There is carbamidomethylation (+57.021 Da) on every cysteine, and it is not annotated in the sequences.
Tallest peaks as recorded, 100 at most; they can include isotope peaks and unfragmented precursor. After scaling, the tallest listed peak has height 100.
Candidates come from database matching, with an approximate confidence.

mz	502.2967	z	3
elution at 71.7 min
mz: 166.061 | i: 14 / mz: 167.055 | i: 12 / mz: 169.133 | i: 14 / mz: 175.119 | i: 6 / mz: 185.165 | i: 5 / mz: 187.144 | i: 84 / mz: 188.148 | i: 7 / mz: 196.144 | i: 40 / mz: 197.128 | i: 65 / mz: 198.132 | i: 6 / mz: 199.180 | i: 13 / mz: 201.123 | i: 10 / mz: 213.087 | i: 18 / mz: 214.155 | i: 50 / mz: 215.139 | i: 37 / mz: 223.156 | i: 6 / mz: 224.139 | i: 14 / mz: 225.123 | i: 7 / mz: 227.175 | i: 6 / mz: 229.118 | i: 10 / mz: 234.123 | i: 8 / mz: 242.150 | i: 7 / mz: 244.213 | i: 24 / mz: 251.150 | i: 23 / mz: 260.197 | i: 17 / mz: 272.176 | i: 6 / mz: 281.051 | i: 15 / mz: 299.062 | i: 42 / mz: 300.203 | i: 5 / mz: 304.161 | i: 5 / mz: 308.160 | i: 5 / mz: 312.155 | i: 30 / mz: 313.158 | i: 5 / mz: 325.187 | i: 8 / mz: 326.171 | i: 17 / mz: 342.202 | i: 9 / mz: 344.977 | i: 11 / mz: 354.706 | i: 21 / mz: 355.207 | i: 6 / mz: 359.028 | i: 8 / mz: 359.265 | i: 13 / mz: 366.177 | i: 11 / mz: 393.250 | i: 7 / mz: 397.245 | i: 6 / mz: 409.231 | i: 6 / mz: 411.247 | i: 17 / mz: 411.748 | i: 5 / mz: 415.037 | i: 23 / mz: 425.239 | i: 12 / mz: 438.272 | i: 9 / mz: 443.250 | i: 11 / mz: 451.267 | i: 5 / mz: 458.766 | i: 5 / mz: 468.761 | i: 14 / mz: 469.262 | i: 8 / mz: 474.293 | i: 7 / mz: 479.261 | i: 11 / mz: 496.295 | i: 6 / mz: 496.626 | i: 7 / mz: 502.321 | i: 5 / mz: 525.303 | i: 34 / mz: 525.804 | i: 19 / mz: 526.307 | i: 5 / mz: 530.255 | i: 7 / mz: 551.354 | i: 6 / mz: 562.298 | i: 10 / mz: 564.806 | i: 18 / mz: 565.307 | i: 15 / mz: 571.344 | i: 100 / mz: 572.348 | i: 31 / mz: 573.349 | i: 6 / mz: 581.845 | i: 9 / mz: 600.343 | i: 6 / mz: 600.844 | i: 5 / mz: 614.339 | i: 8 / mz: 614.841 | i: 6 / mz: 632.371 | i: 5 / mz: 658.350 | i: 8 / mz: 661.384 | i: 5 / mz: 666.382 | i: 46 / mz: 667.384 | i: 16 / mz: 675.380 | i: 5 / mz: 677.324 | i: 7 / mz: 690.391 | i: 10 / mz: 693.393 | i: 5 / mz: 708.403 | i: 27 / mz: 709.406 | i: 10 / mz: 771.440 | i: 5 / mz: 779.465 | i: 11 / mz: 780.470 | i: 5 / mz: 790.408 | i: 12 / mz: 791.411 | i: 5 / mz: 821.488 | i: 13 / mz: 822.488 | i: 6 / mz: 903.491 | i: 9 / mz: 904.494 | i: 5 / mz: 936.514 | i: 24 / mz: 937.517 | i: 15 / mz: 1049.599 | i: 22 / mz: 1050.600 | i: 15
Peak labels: y(2) +LK (260.197), y(3) +V (359.265), y(4) +D (474.293), y(5) +P (571.344), y(6) +H (708.403), y(6)++ (354.706), y(7) +I (821.488), y(7)++ (411.247), y(8) +D (936.514), y(8)++ (468.761), y(9) +L (1049.599), y(9)++ (525.303), y(10)++ +L (581.845), y(11)++ +T (632.371), b(2) +QI (242.150), y(6)-H2O (690.391), b(2)-H2O (224.139), b(2)-NH3 (225.123), b(3)-H2O (325.187), b(3)-NH3 (326.171), b(4)-H2O (438.272), b(5)-H2O (551.354), b(6)-H2O (666.382), b(7)-H2O (779.465), b(8)-H2O++ (458.766), b(10)-H2O++ (564.806), b(11)-H2O++ (614.339), a(2) (214.155), precursor-H2O+++ (496.295), int(IT-CO) (187.144), int(IT-H2O) (197.128), int(LL-CO) (199.180), int(LD-CO) (201.123), int(PD) (213.087), int(IT) (215.139), int(IH-CO) (223.156), int(LL) (227.175), int(LD) (229.118), int(IH) (251.150), int(PDV) (312.155), int(LLD) (342.202), int(DIH) (366.177), int(PDVL) (425.239), int(TLLD) (443.250), int(LDIH) (479.261), int(IT-CO) M+1 (188.148), int(IT-H2O) M+1 (198.132), int(PDV) M+1 (313.158), y(6)++ M+1 (355.207), y(7)++ M+1 (411.748), y(8)++ M+1 (469.262), precursor-H2O+++ M+1 (496.626), y(9)++ M+1 (525.804), y(9)++ M+2 (526.307), b(10)-H2O++ M+1 (565.307), y(5) M+1 (572.348), y(5) M+2 (573.349), b(11)-H2O++ M+1 (614.841), b(6)-H2O M+1 (667.384), y(6) M+1 (709.406), b(7)-H2O M+1 (780.470), y(7) M+1 (822.488), y(8) M+1 (937.517), y(9) M+1 (1050.600)
Assignment: QITLLDIHPDVLK
Probability correct: 0.99
Precursor error: +1.5 ppm
Intensity explained: 75%
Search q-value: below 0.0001
From protein: BRO1 domain-containing protein (EHI_165220, C4M203)
Residues: 166-178
Taxon: Entamoeba histolytica
Neutral mass: 1503.868 Da

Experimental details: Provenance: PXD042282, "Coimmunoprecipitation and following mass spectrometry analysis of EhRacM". The specimen is from Entamoeba histolytica HM-1:IMSS. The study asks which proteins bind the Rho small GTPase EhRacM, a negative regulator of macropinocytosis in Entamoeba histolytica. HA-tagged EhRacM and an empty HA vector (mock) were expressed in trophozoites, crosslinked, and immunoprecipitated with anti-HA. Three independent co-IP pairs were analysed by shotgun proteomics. Conditions of this sample: strain: HM-1:IMSS; material: trophozoites; genotype: empty vector (pEhEx-HA mock); treatment: DSP crosslinking; medium: BIS medium; extract: anti-HA co-immunoprecipitation eluate. Digest: trypsin. The peptides were measured on Orbitrap Fusion Lumos.